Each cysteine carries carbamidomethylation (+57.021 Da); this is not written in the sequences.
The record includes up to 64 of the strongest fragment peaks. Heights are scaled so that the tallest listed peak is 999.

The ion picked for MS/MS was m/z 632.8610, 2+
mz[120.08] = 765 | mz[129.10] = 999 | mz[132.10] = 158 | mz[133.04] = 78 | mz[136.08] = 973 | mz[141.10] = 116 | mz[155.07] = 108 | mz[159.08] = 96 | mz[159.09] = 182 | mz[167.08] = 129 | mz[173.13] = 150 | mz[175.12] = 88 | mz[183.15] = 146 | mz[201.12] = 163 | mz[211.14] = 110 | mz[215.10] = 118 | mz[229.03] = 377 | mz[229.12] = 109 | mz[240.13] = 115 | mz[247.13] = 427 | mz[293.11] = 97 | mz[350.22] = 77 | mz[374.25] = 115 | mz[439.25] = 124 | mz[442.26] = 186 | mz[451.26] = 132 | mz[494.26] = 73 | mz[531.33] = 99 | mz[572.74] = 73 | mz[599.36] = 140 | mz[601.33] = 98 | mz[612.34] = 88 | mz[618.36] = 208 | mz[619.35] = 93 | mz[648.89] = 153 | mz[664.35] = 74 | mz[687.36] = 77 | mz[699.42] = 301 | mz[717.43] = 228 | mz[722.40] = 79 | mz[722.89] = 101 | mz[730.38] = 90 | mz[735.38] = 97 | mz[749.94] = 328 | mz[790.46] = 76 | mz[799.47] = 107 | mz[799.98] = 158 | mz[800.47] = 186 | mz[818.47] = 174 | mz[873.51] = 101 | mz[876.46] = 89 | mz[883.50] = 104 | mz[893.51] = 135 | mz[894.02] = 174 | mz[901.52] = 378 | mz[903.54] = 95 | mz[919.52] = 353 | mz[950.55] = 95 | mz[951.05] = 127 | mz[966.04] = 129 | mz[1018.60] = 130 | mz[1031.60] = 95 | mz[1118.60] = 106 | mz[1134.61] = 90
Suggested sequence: KGVVFSVTTVDL
Estimated confidence: 99%
Mods: none
Molecular formula: C58H97N13O18
Precursor mass error: -0.0 ppm
Share of listed intensity explained: 34%
Protein match: Chloride intracellular channel protein 4 (CLIC4, Q9Y696)
Residues the ladder does not order: K1-F5
Assigned peaks:
132.10: y1 +L
247.13: y2 +D
531.33: b5
618.36: b6 +S
717.43: b7 +V
818.47: b8 +T
919.52: b9 +T
1018.60: b10 +V
229.12: y2-18
1118.60: y11-18
601.33: b6-17
699.42: b7-18
350.22: b7-18^2
800.47: b8-18
901.52: b9-18
451.26: b9-18^2
120.08: Imm-F

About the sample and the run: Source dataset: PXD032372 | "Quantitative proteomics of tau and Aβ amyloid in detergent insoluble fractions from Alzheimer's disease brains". Source organism: Homo sapiens. Experimental condition: material: frontal cortex; clinical group: Alzheimer's disease. The enzyme used for digestion was Lys-N. The instrument in this experiment was Orbitrap Eclipse; ions were fragmented by HCD.